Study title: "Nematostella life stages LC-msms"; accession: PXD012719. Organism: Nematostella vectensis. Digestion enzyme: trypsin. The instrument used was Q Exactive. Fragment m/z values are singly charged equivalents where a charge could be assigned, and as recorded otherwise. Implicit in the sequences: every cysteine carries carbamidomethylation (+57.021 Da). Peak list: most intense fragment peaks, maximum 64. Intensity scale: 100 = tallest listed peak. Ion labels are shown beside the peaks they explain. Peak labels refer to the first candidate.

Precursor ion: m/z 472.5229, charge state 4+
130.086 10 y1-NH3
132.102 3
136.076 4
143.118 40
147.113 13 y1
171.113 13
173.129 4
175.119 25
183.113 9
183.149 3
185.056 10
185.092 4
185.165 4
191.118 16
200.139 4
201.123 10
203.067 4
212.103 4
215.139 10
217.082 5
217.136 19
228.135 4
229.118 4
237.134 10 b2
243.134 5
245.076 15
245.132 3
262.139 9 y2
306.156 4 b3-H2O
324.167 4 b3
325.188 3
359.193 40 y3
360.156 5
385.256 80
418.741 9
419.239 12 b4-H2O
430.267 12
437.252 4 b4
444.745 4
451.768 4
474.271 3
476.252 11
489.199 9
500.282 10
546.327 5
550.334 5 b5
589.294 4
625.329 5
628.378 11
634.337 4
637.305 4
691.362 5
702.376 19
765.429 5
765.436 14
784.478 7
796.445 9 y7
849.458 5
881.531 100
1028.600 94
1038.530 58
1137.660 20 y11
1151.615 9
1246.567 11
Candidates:
1. VHSIIAEGGVKPNIIPDK - almost certain
Mods: none; Elemental formula: C85H143N23O25; Calculated monoisotopic mass: 1886.0625 Da; Source protein: Peptidase M20 domain-containing protein 2 (NEMVEDRAFT_v1g132910, A7SUT4); Location: 221-238; Species: Nematostella vectensis; Neutral mass: 1886.062 Da; Residues the ladder does not order: V1-H2, A6-E7, G8-K11, P12-I15